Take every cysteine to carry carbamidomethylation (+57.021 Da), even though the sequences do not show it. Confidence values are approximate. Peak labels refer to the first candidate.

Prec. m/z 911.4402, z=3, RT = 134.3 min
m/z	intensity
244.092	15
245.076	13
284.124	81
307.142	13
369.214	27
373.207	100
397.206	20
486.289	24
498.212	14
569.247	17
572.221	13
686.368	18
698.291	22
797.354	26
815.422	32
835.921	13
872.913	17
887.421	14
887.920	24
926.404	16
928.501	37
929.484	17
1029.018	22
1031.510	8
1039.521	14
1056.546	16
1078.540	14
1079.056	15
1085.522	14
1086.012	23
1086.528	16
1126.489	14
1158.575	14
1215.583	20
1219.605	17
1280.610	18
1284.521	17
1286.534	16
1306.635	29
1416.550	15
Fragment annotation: 244.092 (internal EN), 284.124 (b3-H2O), 373.207 (y3), 486.289 (y4), 686.368 (y6), 815.422 (y7), 835.921 (y14^2+), 887.421 (y22^3+), 928.501 (y8), 1029.018 (y17^2+), 1039.521 (y9-NH3), 1056.546 (y9), 1078.540 (y18^2+), 1158.575 (y19^2+), 1215.583 (y20^2+), 1219.605 (y10), 1306.635 (y11)
Proposed sequence: ATENCVCILHNLSYQLEAELPEK via the M+1 peak [90%]
Modified residues: only the fixed ones
Molecular formula: C117H187N31O40S2
Calculated mass: 2730.2993 Da
Intensity explained: 55%
Protein: Plakophilin-2 (PKP2, Q99959)
Position in protein: 603-625
Protein's organism: Homo sapiens

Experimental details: Sample origin: Homo sapiens. FFPE deparaffinized in xylene/ethanol; SDS/deoxycholate lysis, heat, modified FASP tryptic digestion, ethyl acetate surfactant removal; nanoLC C18 50 cm 180 min gradient, Q Exactive Plus positive mode, top-12 HCD, label-free. Recorded for this sample: material: colon mucosal biopsy (sigmoid colon); clinical group: healthy; treatment: snap frozen; time: 0 min before stabilization; method: label-free nanoLC-MS/MS, Q Exactive Plus, positive HCD. The peptides come from proteins digested with trypsin. The technique used to fragment the peptides was HCD.